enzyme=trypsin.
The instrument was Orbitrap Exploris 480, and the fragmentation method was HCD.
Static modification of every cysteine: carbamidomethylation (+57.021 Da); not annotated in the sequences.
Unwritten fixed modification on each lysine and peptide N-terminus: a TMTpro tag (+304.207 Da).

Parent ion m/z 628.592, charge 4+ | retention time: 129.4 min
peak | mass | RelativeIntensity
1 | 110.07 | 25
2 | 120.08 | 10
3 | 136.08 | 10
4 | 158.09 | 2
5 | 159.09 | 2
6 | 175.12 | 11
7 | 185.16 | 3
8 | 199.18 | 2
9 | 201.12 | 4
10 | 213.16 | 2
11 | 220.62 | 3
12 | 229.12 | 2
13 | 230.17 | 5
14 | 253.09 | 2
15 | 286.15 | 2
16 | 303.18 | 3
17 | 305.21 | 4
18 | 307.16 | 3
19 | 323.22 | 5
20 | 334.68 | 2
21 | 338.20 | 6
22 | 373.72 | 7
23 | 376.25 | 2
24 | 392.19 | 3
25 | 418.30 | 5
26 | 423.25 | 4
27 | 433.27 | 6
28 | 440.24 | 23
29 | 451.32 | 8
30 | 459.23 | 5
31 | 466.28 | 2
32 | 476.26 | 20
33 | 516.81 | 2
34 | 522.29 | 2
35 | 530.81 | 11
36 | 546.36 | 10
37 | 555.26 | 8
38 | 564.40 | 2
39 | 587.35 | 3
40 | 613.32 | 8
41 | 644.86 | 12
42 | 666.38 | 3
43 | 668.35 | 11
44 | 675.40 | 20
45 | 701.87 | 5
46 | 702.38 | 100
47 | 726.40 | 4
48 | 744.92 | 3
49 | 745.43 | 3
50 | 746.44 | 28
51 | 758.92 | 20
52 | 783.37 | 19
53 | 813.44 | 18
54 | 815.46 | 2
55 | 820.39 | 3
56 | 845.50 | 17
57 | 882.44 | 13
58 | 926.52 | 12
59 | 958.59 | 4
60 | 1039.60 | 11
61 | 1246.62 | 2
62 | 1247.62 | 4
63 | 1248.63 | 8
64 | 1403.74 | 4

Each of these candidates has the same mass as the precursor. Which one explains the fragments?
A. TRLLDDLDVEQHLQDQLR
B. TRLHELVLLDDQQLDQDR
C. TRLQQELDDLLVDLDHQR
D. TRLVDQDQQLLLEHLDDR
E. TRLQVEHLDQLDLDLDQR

Candidate C.

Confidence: 0.99
Ions assigned:
m/z 110.07: H immonium
m/z 158.09: y1-NH3
m/z 175.12: y1
m/z 185.16: internal LV-CO
m/z 201.12: internal LD-CO
m/z 213.16: internal LV
m/z 220.62: y3^2+
m/z 229.12: internal LD
m/z 253.09: internal DH
m/z 286.15: y2-NH3
m/z 303.18: y2
m/z 305.21: cleaved tag
m/z 334.68: y5^2+
m/z 392.19: y6^2+
m/z 440.24: y3
m/z 466.28: b5^2+
m/z 522.29: b6-NH3^2+
m/z 530.81: b6^2+
m/z 555.26: y4
m/z 587.35: b7^2+
m/z 644.86: b8^2+
m/z 668.35: y5
m/z 702.38: b9^2+
m/z 758.92: b10^2+
m/z 783.37: y6
m/z 815.46: b11^2+
m/z 882.44: y7
m/z 1403.74: b9
Another precursor seems to contribute: AGIEAVLLSLHPGFR, 3+, precursor 628.71. Ions: b2 433.27, y4 476.26, b3 546.36, y5 613.32, b4 675.40, y6 726.40, b5 746.44, y7 813.44, b6 845.50, y8 926.52, b7 958.59, y9 1039.60